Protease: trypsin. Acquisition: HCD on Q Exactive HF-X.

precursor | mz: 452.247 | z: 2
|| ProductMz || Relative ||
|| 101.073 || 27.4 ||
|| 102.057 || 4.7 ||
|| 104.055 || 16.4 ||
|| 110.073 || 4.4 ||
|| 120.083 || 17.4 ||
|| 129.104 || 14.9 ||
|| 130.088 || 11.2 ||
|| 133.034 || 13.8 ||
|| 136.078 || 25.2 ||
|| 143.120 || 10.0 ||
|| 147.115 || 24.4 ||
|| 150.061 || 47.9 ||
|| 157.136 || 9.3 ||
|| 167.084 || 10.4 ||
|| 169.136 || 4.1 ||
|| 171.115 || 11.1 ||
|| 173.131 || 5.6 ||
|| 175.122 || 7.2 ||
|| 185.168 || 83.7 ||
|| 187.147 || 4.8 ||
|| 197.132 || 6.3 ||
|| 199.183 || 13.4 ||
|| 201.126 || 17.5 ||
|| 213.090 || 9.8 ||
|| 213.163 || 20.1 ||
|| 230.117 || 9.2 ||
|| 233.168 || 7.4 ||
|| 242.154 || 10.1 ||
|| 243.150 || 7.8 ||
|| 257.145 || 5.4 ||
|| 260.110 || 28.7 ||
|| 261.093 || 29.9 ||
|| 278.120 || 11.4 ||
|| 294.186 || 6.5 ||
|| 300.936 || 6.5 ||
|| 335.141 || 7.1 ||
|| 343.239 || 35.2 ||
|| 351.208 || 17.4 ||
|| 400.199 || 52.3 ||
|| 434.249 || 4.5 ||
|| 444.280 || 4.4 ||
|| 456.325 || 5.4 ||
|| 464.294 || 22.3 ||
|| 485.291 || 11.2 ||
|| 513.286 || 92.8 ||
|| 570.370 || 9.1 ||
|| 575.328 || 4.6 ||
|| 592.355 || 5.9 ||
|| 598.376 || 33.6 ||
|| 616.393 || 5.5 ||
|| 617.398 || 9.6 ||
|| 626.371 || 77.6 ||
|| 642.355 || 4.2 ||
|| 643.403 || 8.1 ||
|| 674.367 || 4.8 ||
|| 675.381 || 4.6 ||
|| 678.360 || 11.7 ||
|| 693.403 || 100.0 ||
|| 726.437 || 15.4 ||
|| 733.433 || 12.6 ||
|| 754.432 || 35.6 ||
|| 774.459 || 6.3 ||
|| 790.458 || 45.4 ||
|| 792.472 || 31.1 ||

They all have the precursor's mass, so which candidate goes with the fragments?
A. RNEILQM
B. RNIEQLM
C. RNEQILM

Answer: A

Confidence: 85%
Marked peaks: [(150.061, "y1"), (278.120, "y2"), (400.199, "b3"), (513.286, "b4"), (257.145, "b4^2+"), (626.371, "b5"), (754.432, "b6"), (260.110, "y2-H2O"), (261.093, "y2-NH3"), (485.291, "a4"), (598.376, "a5"), (726.437, "a6"), (101.073, "imm(Q)"), (102.057, "imm(E)"), (104.055, "imm(M)")]